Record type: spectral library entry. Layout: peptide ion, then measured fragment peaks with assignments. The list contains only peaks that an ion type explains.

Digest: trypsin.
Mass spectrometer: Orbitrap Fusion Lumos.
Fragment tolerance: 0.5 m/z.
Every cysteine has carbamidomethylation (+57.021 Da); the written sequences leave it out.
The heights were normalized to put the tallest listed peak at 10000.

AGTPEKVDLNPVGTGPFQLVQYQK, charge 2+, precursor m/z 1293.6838
{665.31, 10000} = y5
{438.34, 8535} = y3
{566.35, 7202} = y4
{683.31, 6880} = b7
{1025.56, 6377} = b10
{798.37, 5698} = b8
{911.56, 4438} = b9
{778.46, 4304} = y6
{275.29, 3020} = y2
{456.35, 2578} = b5
{129.17, 2563} = b2 or y1-H2O
{893.42, 2520} = b9-H2O
{1365.69, 2410} = y12
{548.33, 2373} = y4-H2O
{147.22, 2288} = y1
{1229.66, 2177} = y22^2
{257.20, 2152} = y2-H2O
{1207.61, 2147} = y10
{1221.70, 2136} = b12
{761.43, 2100} = y6-NH3
{1008.50, 2032} = b10-NH3
{779.56, 2025} = y6 iso1
{1007.59, 1982} = b10-H2O
Confidence in the match: 99%

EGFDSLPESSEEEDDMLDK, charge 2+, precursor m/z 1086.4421
{518.27, 10000} = b5-H2O
{120.16, 8569} = imm F
{621.28, 5894} = y5
{1523.58, 5674} = y13
{316.22, 5557} = b3-H2O
{431.14, 4583} = b4-H2O
{506.29, 4583} = y4
{762.42, 4114} = y13^2
{736.37, 3867} = y6
{631.34, 3826} = b6-H2O
{603.28, 3274} = y5-H2O
{536.19, 3149} = b5
{262.18, 3145} = y2
{994.48, 3137} = y8
{187.03, 2930} = b2
{865.44, 2367} = y7
{449.26, 2280} = b4
{147.08, 2257} = y1
{649.34, 2206} = b6
{1297.51, 2118} = y11
Confidence in the match: 99%

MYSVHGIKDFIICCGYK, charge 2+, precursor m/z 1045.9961
{110.04, 10000} = imm H
{527.25, 7964} = y4
{687.29, 7788} = y5
{364.16, 7432} = b3-H2O
{129.12, 7349} = y1-H2O
{295.21, 7290} = b2
{382.17, 7227} = b3
{675.22, 6743} = b6
{806.25, 6738} = y13^2
{788.45, 5669} = b7
{618.33, 5664} = b5
{147.24, 5405} = y1
{367.30, 5044} = y3
{136.13, 4624} = imm Y
{800.32, 4102} = y6
{463.24, 3811} = b4-H2O
Confidence in the match: 99%

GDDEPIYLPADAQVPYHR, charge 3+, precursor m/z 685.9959
{577.57, 10000} = y10^2
{572.31, 7183} = y4
{1153.60, 5596} = y10
{288.12, 4097} = b3
{1154.58, 3208} = y10 iso1
{514.91, 2610} = y13^3
{573.31, 2520} = y4 iso1
{173.08, 2207} = b2
{870.46, 1925} = y7
{671.43, 1531} = y5
{286.67, 1465} = y4^2
{633.86, 1366} = y11^2
{417.20, 1273} = b4
{820.40, 1216} = y14^2
{175.19, 1177} = y1
Confidence in the match: 99%

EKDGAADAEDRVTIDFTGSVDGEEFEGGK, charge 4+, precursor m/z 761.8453
{967.39, 10000} = y9
{794.06, 8154} = b15^2
{120.10, 5308} = imm F
{981.12, 5068} = b19-H2O^2
{852.35, 4651} = y8
{968.43, 3579} = y9 iso1
{867.61, 3401} = b16^2
{261.25, 3105} = y3
{666.25, 2842} = y6
{853.46, 2673} = y8 iso1
{727.39, 2068} = b14-H2O^2
{390.29, 1895} = y4
{918.21, 1823} = b17^2
{537.23, 1808} = y5
{129.14, 1768} = y1-H2O
{240.21, 1702} = b2-H2O
{187.07, 1665} = y2-NH3 or b3^2
{795.33, 1639} = y7
{946.50, 1531} = b18^2
{612.38, 1471} = b17^3
Confidence in the match: 98%